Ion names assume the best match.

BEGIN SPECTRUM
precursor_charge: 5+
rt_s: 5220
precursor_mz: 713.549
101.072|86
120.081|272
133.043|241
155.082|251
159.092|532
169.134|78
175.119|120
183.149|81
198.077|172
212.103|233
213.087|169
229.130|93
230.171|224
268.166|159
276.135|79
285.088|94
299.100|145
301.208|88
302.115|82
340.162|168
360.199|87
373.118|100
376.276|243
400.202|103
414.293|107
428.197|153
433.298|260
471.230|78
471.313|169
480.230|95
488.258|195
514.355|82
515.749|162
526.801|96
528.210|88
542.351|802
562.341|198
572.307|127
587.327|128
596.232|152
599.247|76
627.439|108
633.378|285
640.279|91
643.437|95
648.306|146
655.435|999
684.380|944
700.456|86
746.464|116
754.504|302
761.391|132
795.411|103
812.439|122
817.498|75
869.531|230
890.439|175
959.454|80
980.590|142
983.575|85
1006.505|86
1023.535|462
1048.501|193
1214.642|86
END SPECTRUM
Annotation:
  175.119 y1
  360.199 y3
  488.258 y4
  587.327 y5
  684.380 y6
  812.439 y7
  1023.535 y9
  301.208 b1
  414.293 b2
  471.313 b3
  542.351 b4
  655.435 b5
  754.504 b6
  869.531 b7
  983.575 b8
  1214.642 b10
  229.130 y2-NH3
  471.230 y4-NH3
  795.411 y7-NH3
  1006.505 y9-NH3
  514.355 a4
  627.439 a5
  155.082 int(PG)
  212.103 int(PN)
  213.087 int(PD)
  268.166 int(PGL)
  302.115 int(DW)
  340.162 int(PNQ)
  373.118 int(C[+57.0215]PD)
  428.197 int(PGLC[+57.0215])
  528.210 int(PDWE)
  599.247 int(PDWEA)
  640.279 int(PGLC[+57.0215]PD)
  101.072 imm(Q)
  133.043 imm(C(cam))
  159.092 imm(W)
  230.171 cleaved tag
Sequence: [+229.1629]-ALGALVDNC[+57.0215]APGLC[+57.0215]PDWEAWDPNQPVQNAR, probability 99%
PTMs: a TMT 6/10/11-plex tag on the N-terminus, carbamidomethylation on C9 and carbamidomethylation on C14
Elemental formula: C152[13C]4H236N43[15N]O48S2
Theoretical neutral mass: 3562.6925 Da
Share of listed intensity explained: 68%
Bonds covered: 16 of 29
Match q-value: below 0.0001
Taxon: Mus musculus
Measured neutral mass: 3562.709 Da
Probably mixed in: [+229.1629]-TSDDIESAFQALAEGK[+229.1629] [z=3] - y1 376.276, y2 433.298, y3 562.341, y4 633.378, b4 648.306, y5 746.464, b5 761.391, y6 817.498, b8 1048.501

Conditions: Sampled organism(s): Mus musculus. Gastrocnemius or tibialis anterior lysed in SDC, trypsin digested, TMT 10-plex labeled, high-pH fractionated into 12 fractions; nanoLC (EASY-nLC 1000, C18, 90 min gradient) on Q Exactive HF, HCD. The sample: material: skeletal muscle. Digested with trypsin. Source instrument: Q Exactive HF.